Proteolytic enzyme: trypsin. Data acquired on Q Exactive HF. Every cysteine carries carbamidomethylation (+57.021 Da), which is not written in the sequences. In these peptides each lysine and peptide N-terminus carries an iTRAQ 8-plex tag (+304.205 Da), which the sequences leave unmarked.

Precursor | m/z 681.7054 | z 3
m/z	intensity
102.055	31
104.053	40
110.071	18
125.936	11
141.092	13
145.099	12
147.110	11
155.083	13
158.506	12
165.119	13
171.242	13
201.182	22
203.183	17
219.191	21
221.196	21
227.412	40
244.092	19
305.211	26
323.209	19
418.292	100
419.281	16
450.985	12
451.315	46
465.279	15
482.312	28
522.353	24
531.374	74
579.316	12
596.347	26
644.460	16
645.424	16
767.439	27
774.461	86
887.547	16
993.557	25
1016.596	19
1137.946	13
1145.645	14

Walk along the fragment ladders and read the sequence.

Charge 3+ and m/z 681.7054 put the neutral mass of the precursor at 2042.094 Da.

Series: y; read from: C-terminus; start: water plus a proton (19.018):
y1 451.315: +432.297 = K(+304.21)
y2 522.353: +71.038 = A
y(n) 767.439: +245.086 = a gap that may be M + N (this step gives no order)
The gap from the last y ion to the whole peptide (MH+) is 1275.66, which corresponds to residues left unassigned

We read the b series from the N-terminus, starting from a proton (1.007):
b1 418.292: +417.285 = L/I with the terminal +304.21
b2 531.374: +113.082 = L/I
b3 645.424: +114.050 = N
b4 774.461: +129.037 = E
b5 887.547: +113.086 = L/I
b6 1016.596: +129.049 = E
b7 1145.645: +129.049 = E

b 1145.645 plus y 767.439 differs from the neutral mass plus two protons by 131.02 = M

Together the steps give LLNELEEM(245.086 Da)AK, with each open stretch written as its mass. I and L are not distinguished.

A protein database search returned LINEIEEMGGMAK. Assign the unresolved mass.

GGM accounts for the 245.086 gap (calc. 245.083).
The peptide's calculated mass is 2042.100 Da.

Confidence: 0.99
Annotated peaks:
| m/z | ion |
|---|---|
| 418.29 | b1 |
| 774.46 | b4 |
| 531.37 | b2 |
| 451.32 | y1 |
| 104.05 | imm(M) |
| 102.06 | imm(E) |
| 767.44 | y5 |
| 305.21 | tag ion |
| 522.35 | y2 |
| 244.09 | int. NE |
| 1016.60 | b6 |
| 645.42 | b3 |
| 887.55 | b5 |
| 1145.65 | b7 |